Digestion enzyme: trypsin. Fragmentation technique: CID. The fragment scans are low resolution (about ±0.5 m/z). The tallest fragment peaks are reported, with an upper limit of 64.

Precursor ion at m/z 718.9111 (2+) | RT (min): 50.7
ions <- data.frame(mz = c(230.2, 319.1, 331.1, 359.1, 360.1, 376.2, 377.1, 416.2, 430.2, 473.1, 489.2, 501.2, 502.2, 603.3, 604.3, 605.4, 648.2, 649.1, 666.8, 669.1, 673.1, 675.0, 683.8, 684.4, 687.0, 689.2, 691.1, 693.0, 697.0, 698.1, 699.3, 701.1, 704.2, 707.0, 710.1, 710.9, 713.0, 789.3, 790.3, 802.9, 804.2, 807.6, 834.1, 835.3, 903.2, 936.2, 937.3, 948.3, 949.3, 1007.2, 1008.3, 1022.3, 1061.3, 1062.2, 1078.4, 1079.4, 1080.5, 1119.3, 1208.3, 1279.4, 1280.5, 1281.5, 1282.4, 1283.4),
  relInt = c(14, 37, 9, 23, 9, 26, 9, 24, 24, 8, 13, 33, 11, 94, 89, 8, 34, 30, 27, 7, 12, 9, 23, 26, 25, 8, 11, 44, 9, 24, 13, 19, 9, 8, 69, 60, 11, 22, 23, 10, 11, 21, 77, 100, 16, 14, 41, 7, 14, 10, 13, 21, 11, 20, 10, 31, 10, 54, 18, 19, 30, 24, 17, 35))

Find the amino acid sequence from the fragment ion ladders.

The precursor has m/z 718.9111 and charge 2+, which gives a neutral mass of 1435.808 Da.

y series, read from the C-terminus, beginning at water plus a proton (19.018):
y1 376.2: +357.2 = K(+229.16)
y2 489.2: +113.0 = L/I
y3 603.3: +114.1 = N
y(n) 789.3: +186.0 = a gap that fits W, or A + D, or E + G, or S + V (order open)
y(n) 1078.4: +289.1 = a gap that fits C(+57.02) + E (order open)
Interval from the last y ion to the full peptide (MH+): 358.4 = E with the terminal +229.16

b ions, from the N-terminus, starting at a proton (1.007):
b1 359.1: +358.1 = E with the terminal +229.16
b2 430.2: +71.1 = A
b3 501.2: +71.0 = A
b4 648.2: +147.0 = F
b(n) 948.3: +300.1 = a gap that fits H + Y, or N + W (order open)
b(n) 1061.3: +113.0 = L/I
From the end of the b ladder to the whole peptide (MH+, less water): 357.5 = K(+229.16)

The steps fix (tmt)-EAAF<gap 186.0>NLK(tmt), where a mass stands for residues that they leave open. L is written for L/I.

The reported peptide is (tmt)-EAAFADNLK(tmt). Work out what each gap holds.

Gap 186.0 -> AD (186.064)
Peptide mass: 1435.808 Da (calculated).

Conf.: firm
Peak identities: 331.1 a1 | 359.1 b1 | 376.2 y1 | 377.1 y1 isotope | 430.2 b2 | 473.1 a3 | 489.2 y2 | 501.2 b3 | 502.2 b3 isotope | 603.3 y3 | 648.2 b4 | 710.1 precursor-H2O²⁺ | 789.3 y5 | 948.3 b7 | 1061.3 b8 | 1078.4 y8